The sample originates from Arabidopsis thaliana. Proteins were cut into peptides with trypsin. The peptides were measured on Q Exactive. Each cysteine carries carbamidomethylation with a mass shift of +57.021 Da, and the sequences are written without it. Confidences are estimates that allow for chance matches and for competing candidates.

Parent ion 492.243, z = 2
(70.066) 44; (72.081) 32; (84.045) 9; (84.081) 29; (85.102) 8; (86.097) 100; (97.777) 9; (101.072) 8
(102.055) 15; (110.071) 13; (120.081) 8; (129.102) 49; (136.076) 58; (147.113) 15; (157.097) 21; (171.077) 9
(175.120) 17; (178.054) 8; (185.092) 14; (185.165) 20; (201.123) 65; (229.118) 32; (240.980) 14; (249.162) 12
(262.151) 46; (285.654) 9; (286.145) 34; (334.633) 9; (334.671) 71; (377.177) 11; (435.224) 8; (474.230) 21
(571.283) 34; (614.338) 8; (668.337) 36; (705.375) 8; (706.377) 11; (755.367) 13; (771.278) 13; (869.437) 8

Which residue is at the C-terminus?
Arginine [R].

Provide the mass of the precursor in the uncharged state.
Result 982.471 Da; calc: (m/z − 1.00728) × 2.

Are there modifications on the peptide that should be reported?
Yes, it bears deamidation on N7.

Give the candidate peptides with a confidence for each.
{"DLSPPPN(+0.98)SR": "firm, 99%"}

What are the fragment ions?
70.066 (P immonium) | 86.097 (L/I immonium) | 157.097 (internal SP-CO) | 175.120 (y1) | 185.092 (internal SP) | 201.123 (a2) | 229.118 (b2) | 262.151 (y2) | 286.145 (y5++) | 334.671 (y6++) | 377.177 (y3) | 474.230 (y4) | 571.283 (y5) | 668.337 (y6) | 755.367 (y7)

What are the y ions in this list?
y1, y2, y3, y4, y5, y6 and y7.

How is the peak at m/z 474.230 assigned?
The peak at m/z 474.230 comes from y4, that is, the last 4 residues (PNSR), charge 1+.